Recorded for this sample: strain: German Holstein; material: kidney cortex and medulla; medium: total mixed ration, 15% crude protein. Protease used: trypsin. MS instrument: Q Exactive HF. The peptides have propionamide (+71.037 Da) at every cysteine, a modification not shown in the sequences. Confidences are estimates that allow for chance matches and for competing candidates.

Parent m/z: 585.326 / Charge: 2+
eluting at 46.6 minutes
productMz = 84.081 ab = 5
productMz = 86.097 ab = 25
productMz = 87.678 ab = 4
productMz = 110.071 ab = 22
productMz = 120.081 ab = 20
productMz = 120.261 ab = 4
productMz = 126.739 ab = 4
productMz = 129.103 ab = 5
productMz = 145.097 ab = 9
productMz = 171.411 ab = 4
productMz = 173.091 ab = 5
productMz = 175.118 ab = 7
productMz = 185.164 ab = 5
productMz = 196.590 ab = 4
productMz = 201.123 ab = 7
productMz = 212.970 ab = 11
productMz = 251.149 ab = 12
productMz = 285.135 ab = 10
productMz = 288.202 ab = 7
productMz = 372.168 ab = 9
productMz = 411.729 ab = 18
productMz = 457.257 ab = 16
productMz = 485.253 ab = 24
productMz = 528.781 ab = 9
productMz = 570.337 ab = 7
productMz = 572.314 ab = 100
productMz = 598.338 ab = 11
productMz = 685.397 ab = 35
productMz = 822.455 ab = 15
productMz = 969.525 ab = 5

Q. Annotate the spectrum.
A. y1 175.118 | y5 572.314 | y6 685.397 | y7 822.455 | y7 2+ 411.729 | y8 969.525 | y9 2+ 528.781 | b2 201.123 | b4 485.253 | b5 598.338 | a4 457.257 | a5 570.337 | int(HL) 251.149 | int(FH) 285.135 | int(SFH) 372.168 | imm L/I 86.097 | imm H 110.071 | imm F 120.081

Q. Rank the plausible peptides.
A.
1) ISFHLPVNSR | 99%

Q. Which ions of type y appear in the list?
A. y1, y5, y6, y7, y8 and y9.